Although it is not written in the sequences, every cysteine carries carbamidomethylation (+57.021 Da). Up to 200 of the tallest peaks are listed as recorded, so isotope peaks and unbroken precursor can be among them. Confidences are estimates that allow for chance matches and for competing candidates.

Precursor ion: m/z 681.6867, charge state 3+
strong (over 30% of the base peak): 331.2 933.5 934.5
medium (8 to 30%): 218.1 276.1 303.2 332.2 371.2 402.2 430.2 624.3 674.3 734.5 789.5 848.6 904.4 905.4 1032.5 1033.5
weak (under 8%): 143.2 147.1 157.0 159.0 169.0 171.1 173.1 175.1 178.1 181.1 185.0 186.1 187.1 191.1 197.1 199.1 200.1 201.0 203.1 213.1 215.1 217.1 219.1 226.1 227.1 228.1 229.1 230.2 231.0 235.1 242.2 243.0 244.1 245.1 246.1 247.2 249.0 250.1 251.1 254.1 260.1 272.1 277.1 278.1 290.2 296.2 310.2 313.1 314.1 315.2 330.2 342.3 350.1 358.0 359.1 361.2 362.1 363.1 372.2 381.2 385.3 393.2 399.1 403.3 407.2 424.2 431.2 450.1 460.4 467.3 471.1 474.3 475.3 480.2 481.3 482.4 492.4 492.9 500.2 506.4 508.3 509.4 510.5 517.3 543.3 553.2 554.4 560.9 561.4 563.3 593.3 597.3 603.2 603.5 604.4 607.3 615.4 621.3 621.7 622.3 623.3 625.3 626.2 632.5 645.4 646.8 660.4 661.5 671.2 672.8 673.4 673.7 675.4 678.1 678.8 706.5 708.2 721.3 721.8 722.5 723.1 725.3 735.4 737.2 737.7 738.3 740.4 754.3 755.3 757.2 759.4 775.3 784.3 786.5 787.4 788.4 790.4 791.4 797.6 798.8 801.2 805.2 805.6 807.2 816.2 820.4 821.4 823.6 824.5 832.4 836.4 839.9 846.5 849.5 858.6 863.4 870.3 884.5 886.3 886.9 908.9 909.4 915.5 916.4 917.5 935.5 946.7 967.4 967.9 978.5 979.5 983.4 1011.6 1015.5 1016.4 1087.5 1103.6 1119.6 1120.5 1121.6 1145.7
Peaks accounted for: no ion series assigned
Potential peptides: no reliable match
Observed mass: 2042.038 Da

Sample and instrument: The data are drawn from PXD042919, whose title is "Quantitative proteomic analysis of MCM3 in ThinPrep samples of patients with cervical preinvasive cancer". The sample originates from Homo sapiens. Digestion was done with trypsin. Fragments were measured at unit resolution, so match them within 0.5 m/z.